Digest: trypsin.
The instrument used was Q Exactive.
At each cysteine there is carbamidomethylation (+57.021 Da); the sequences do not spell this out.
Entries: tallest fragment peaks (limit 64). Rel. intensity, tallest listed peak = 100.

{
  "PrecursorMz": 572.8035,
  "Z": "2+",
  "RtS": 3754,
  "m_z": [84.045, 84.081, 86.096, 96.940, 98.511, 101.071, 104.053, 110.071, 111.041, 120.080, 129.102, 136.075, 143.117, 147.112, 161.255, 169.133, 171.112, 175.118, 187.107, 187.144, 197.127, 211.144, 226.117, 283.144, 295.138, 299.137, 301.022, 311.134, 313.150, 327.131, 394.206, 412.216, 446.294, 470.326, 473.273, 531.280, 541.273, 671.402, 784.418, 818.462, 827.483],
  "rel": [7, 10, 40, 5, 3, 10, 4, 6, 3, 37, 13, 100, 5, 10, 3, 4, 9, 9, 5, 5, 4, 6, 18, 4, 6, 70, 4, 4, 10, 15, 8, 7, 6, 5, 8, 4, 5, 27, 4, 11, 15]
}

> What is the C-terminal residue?
That is lysine (K).

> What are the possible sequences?
YYFPQSVLK, probability 98%

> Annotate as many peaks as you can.
84.045: Q-NH3 immonium
84.081: K-NH3 immonium
86.096: L/I immonium
101.071: Q immonium
120.080: F immonium
129.102: y1-H2O
136.075: Y immonium
147.112: y1
187.107: internal-SV
226.117: internal-PQ
283.144: internal-YF-CO
295.138: internal-PQS-H2O
299.137: a2
311.134: internal-YF
313.150: internal-PQS
327.131: b2
412.216: internal-PQSV
446.294: y4
671.402: y6

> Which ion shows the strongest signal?
Ion Y immonium is the peak at m/z 136.075: the immonium ion of tyrosine.

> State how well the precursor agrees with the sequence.
The deviation from the calculated m/z of 572.8055 is -3.5 ppm.

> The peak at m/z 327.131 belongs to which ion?
m/z 327.131 is assigned as b2, that is, the first 2 residues (YY), charge 1+.

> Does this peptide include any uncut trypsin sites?
Zero missed sites.